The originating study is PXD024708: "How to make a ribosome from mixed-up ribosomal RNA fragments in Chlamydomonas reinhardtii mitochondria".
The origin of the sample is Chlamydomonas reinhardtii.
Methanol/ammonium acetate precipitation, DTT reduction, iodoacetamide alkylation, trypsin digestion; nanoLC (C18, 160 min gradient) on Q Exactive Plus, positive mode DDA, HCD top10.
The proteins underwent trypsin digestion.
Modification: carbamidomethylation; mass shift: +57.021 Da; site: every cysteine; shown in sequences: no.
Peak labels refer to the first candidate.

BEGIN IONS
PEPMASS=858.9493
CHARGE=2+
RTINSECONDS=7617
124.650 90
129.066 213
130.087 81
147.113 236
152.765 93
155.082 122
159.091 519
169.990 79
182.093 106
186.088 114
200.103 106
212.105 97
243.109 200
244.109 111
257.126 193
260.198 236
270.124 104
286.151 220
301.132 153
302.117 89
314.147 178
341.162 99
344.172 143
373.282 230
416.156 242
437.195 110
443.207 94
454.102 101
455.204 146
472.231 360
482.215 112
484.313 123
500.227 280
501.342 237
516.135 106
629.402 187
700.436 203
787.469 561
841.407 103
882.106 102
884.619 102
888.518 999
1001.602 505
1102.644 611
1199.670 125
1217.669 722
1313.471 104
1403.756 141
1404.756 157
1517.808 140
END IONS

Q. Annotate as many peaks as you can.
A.
mz,ion
147.11,y1
260.20,y2
373.28,y3
501.34,y4
629.40,y5
700.44,y6
787.47,y7
888.52,y8
1001.60,y9
1102.64,y10
1217.67,y11
1403.76,y12
1517.81,y14
129.07,b2
200.10,b3
257.13,b4
314.15,b5
500.23,b6
130.09,y1-NH3
484.31,y4-NH3
1199.67,y11-H2O
182.09,b3-H2O
482.22,b6-H2O
286.15,a5
472.23,a6
186.09,int(AGG)
244.11,int(GW)
301.13,int(GGW)
302.12,int(WD)
416.16,int(GGWD)
159.09,immonium W
1404.76,y12 M+1

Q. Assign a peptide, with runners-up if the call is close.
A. GAAGGWDTLTSAQQLLK
Estimated probability: 99%

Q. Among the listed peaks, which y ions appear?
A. y1, y2, y3, y4, y5, y6, y7, y8, y9, y10, y11, y12 and y14.

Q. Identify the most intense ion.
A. The signal at m/z 888.518 corresponds to y8, namely the last 8 residues (TSAQQLLK), charge 1+.